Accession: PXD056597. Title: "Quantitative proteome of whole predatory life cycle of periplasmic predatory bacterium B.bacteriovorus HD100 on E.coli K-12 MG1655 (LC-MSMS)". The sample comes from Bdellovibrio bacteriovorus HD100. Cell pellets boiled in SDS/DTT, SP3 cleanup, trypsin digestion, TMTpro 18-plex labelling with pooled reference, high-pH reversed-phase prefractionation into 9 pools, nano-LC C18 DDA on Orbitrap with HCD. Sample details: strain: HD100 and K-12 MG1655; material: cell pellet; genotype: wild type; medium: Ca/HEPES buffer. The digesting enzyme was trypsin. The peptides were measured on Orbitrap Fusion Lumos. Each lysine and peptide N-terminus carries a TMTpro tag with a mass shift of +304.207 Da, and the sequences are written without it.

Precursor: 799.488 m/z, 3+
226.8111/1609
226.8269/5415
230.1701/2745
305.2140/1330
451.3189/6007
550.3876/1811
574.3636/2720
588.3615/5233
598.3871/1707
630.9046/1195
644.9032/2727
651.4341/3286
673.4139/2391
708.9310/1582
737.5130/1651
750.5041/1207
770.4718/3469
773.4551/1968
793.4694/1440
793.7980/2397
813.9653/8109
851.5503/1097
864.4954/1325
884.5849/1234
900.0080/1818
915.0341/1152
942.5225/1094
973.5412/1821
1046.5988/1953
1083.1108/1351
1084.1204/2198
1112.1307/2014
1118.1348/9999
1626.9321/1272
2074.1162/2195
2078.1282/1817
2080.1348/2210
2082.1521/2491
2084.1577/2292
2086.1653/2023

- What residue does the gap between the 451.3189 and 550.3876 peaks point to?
  The residue mass of valine (V) is 99.0684, which matches the gap of 99.0687.

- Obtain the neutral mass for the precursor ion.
  That works out to 2395.442 Da: (m/z − 1.00728) × 3.

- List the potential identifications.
  KFPGHLGAETVTVK
Posterior probability: 0.99
Also possible: none

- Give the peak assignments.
  305.21: intact tag
451.32: y1
550.39: y2
588.36: b5 2+
644.90: b6 2+
651.43: y3
673.41: b7 2+
708.93: b8 2+
737.51: b1
750.50: y4
773.46: b9 2+
851.55: y5
884.58: b2
915.03: b12-H2O 2+

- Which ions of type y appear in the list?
  y1, y2, y3, y4 and y5.

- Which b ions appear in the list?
  b1, b2, b5, b6, b7, b8 and b9.

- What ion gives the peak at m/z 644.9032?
  The peak at m/z 644.9032 is the ion b6 2+, which here means the first 6 residues (KFPGHL), charge 2+.

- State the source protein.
  Large ribosomal subunit protein uL3 (rplC, Q6MJ15), residues 174 to 187.